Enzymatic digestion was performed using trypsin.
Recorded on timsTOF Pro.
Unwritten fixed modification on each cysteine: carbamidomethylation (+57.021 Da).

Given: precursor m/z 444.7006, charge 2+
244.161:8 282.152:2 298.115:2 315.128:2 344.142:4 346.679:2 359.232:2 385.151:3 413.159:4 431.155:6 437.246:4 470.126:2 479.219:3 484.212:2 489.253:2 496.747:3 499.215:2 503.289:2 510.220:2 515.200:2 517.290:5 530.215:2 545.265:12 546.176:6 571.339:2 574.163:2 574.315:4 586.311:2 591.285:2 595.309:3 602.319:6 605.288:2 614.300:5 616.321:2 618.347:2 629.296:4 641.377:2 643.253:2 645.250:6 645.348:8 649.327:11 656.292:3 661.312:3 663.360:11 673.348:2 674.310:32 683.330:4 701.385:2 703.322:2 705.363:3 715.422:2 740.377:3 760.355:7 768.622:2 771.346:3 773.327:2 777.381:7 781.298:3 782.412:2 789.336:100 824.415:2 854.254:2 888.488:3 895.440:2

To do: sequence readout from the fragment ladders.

Given a precursor m/z of 444.7006 and a charge of 2+, the neutral mass equals 887.387 Da.

From the C-terminus, the y series, with water plus one proton (19.018) as its origin:
y2 244.161: +225.143 = a mass that would fit K + P
y4 545.265: +301.104 = a mass that would fit D + W
y5 674.310: +129.045 = E
y6 789.336: +115.026 = D
From the last y ion to the whole peptide (MH+): 99.06 = V

b series, N-terminal end first, starting from the mass of a proton (1.007):
b 344.142: +343.135 = a gap that this step does not resolve
b 530.215: +186.073 = W
b 645.250: +115.035 = D
MH+ - H2O - last b ion: 225.13 = a mass that would fit K + P

So far the sequence reads VDEWD[225.143 Da], with masses in place of the unread parts.

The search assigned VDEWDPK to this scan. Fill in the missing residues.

The gap of 225.143 is PK, calculated 225.148.
The peptide's calculated mass is 887.402 Da.

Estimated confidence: 98%
Explained peaks: [(244.161, "y2"), (344.142, "b3"), (431.155, "int. DEW"), (530.215, "b4"), (545.265, "y4"), (546.176, "int. DEWD"), (645.250, "b5"), (656.292, "y5-H2O"), (674.310, "y5"), (789.336, "y6")]